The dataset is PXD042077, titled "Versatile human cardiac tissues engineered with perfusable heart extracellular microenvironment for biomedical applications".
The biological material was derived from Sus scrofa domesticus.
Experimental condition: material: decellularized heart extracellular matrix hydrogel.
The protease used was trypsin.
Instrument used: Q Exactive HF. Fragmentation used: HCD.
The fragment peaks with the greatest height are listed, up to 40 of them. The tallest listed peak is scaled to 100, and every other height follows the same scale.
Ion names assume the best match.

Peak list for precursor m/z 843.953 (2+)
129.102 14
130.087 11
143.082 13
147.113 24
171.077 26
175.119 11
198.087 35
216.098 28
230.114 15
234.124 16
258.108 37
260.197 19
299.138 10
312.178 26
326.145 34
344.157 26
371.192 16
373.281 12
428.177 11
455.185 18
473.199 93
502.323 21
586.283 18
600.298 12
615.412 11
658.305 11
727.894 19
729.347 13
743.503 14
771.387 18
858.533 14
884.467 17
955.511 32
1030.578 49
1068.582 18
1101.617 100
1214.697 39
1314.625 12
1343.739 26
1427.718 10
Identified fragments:
  147.11 y1
  260.20 y2
  373.28 y3
  502.32 y4
  615.41 y5
  743.50 y6
  858.53 y7
  1030.58 y9
  1101.62 y10
  1214.70 y11
  1343.74 y12
  216.10 b2
  344.16 b3
  473.20 b4
  586.28 b5
  1314.63 b12
  129.10 y1-H2O
  130.09 y1-NH3
  727.89 y13-NH3++
  198.09 b2-H2O
  326.15 b3-H2O
  455.19 b4-H2O
  230.11 int TQ
  258.11 int QE
  371.19 int QEI
Peptide candidates:
  [Carbamidomethyl]-GTQEIAGDDKIELIK | medium
Precursor neutral mass: 1685.891 Da